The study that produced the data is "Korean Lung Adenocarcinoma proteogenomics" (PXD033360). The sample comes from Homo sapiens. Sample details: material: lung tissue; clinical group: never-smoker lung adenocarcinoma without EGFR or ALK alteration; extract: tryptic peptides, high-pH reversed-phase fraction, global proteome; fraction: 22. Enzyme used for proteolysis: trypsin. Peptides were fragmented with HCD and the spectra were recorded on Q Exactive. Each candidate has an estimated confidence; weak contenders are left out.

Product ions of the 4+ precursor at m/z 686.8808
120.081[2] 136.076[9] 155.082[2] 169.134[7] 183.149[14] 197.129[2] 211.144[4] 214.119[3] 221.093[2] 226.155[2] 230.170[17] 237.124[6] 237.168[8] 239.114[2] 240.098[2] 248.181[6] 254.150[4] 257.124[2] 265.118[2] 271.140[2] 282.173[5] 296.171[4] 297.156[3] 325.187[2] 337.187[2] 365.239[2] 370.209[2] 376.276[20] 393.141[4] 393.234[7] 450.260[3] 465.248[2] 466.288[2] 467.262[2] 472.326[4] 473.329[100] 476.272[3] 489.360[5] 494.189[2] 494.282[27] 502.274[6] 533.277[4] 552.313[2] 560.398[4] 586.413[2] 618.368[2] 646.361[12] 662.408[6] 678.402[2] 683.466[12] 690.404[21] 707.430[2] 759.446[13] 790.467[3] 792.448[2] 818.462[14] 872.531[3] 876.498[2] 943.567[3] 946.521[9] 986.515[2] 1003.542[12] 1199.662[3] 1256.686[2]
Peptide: [TMT6plex]-YTPVQQGPVGVNVTYGGDPIPK[TMT6plex] 0.99
Modified residues: a TMT 6/10/11-plex tag on the N-terminus and a TMT 6/10/11-plex tag on K22
Elemental formula: C120[13C]8H200N28[15N]2O36
Precursor mass error: -0.4 ppm
Protein's organism: Homo sapiens
Measured neutral mass: 2743.494 Da
Stretches of unproven order: P3-V4, P8-V9, V11-D18
Fragment annotation:
136.076 → imm Y
155.082 → internal-GP
169.134 → internal-PV-CO
183.149 → internal-PI-CO
197.129 → internal-PV
211.144 → internal-PI
214.119 → internal-VN
221.093 → internal-YG
230.170 → intact tag
237.124 → internal-TY-CO
237.168 → y2++
254.150 → internal-GPV
257.124 → internal-QQ
265.118 → internal-TY
271.140 → internal-GVN
325.187 → internal-PVQ
365.239 → a1
370.209 → internal-VGVN
376.276 → y1
393.141 → internal-YGGD
393.234 → b1
466.288 → a2
467.262 → internal-PVGVN
473.329 → y2
476.272 → b2-H2O
494.282 → b2
586.413 → y3
662.408 → a4
683.466 → y4
690.404 → b4
790.467 → a5
818.462 → b5
946.521 → b6
986.515 → b7-NH3
1003.542 → b7
1199.662 → b9
1256.686 → b10
Likely also present: [TMT6plex]-ESSLILAVTPANM[Oxidation]DLANSDALK[TMT6plex] (4+), giving y2 489.360, b3 533.277, y3 560.398, b4 646.361, b5 759.446, b6 872.531, y6 876.498, b7 943.567